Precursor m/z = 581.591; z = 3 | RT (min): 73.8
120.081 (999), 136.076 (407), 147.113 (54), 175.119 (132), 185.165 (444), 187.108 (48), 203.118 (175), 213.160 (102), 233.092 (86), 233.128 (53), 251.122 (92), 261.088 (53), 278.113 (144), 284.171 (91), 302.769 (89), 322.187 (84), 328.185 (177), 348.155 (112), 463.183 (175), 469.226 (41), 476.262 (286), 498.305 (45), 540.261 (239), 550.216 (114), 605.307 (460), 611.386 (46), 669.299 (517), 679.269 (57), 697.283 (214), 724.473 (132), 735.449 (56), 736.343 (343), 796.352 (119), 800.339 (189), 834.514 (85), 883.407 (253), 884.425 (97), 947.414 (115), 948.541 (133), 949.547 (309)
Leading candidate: SPYSDFVFMEAM(+15.99)FR (secure)
Molecular formula: C80H111N17O23S2
Cleavages seen: 10 of 13
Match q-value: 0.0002
Taxon: Drosophila melanogaster
Observed mass: 1741.751 Da
Annotated peaks: {"imm(F)": 120.08, "y5": 669.30, "y5-CH4SO": 605.31, "imm(Y)": 136.08, "y6-CH4SO": 736.34, "y4-CH4SO": 476.26, "y4": 540.26, "b6": 697.28, "y6": 800.34, "PYSD internal": 463.18, "y1": 175.12, "b7": 796.35, "y7": 947.41, "b5": 550.22, "b3": 348.16, "y2": 322.19, "b6-H2O": 679.27, "ME internal": 261.09, "y3": 469.23}

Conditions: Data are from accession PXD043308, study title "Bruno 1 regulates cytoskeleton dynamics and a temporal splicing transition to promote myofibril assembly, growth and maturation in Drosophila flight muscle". Sample organism: Drosophila melanogaster. Protease used: trypsin. Precursors were fragmented using HCD; instrument: Q Exactive HF.